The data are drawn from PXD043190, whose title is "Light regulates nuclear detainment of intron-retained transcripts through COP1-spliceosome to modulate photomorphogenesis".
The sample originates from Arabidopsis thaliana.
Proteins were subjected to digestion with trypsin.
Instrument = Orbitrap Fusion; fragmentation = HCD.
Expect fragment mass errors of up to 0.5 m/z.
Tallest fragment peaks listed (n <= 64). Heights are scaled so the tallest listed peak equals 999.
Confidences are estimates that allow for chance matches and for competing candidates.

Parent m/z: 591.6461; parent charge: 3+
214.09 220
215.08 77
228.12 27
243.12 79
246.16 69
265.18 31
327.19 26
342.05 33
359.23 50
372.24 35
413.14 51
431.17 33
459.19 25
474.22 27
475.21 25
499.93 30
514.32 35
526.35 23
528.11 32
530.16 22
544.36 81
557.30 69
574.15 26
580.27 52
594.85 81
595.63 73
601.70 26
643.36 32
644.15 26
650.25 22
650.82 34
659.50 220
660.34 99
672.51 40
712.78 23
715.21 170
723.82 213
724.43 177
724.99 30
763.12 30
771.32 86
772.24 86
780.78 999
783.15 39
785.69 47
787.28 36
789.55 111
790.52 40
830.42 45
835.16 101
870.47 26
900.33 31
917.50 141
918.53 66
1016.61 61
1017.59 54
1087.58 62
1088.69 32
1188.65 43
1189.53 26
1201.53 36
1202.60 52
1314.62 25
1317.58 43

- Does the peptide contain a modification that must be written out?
  Negative.

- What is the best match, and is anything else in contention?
  - NVIEETAVKEGEDLVK: 99%

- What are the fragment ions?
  [(246.16, "y2"), (359.23, "y3"), (474.22, "y4"), (660.34, "y6"), (789.55, "y7"), (917.50, "y8"), (459.19, "y8 2+"), (1016.61, "y9"), (1087.58, "y10"), (544.36, "y10 2+"), (1188.65, "y11"), (594.85, "y11 2+"), (659.50, "y12 2+"), (723.82, "y13 2+"), (780.78, "y14 2+"), (214.09, "b2"), (327.19, "b3"), (228.12, "y2-H2O"), (643.36, "y6-NH3"), (715.21, "y13-H2O 2+ or y13-NH3 2+"), (771.32, "y7-H2O or y14-H2O 2+"), (790.52, "y7 iso1"), (918.53, "y8 iso1"), (1088.69, "y10 iso1"), (1189.53, "y11 iso1")]

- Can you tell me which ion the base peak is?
  Identity of m/z 780.78: y14 2+ - the last 14 residues (IEETAVKEGEDLVK), charge 2+.

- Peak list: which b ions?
  b2 and b3.

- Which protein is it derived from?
  Phototropin-1 (PHOT1, O48963), residues 587 to 602 (not unique: other genes encoding it, 3).